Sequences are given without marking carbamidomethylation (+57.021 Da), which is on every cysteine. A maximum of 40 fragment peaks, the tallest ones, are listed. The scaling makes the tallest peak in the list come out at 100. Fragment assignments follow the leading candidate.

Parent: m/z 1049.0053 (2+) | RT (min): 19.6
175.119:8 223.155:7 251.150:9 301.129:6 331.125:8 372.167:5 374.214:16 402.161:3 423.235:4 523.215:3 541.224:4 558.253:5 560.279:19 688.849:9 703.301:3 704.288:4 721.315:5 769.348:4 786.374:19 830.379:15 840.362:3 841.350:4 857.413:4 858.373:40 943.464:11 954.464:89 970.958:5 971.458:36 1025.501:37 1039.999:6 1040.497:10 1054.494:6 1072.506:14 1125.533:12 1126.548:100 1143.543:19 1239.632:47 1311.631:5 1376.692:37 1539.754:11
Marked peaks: {"y1": 175.119, "y4": 374.214, "y6": 560.279, "y8": 786.374, "y9": 857.413, "y10": 954.464, "y11": 1025.501, "y12": 1126.548, "y13": 1239.632, "y14": 1376.692, "y14++": 688.849, "y15": 1539.754, "y19++": 970.958, "b6": 558.253, "b7": 721.315, "b8": 858.373, "b9": 971.458, "b10": 1072.506, "b11": 1143.543, "b13": 1311.631, "y8-NH3": 769.348, "b6-NH3": 541.224, "b7-H2O": 703.301, "b7-NH3": 704.288, "b8-H2O": 840.362, "b8-NH3": 841.350, "b10-H2O": 1054.494, "b11-H2O": 1125.533, "a8": 830.379, "a9": 943.464, "prec-H2O++": 1039.999, "prec-NH3++": 1040.497, "internal HI-CO": 223.155, "internal HI": 251.150, "internal YH": 301.129, "internal TND": 331.125, "internal AYH": 372.167, "internal TNDA": 402.161, "internal HITA": 423.235}
Call: GVTNDAYHITAPAPEGEGAAR
Conf.: very high
Calculated mass: 2095.9923 Da
Backbone bonds with an ion: 12 of 20
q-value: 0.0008
Taxon: Acetivibrio thermocellus
Termini: one end was not made by the enzyme
Stretches of unproven order: G1-V2, T3-A6, P14-E15, G16-E17, G18-A20

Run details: The peptides come from proteins digested with trypsin. The mass spectrometer used was Q Exactive, with HCD as the fragmentation method.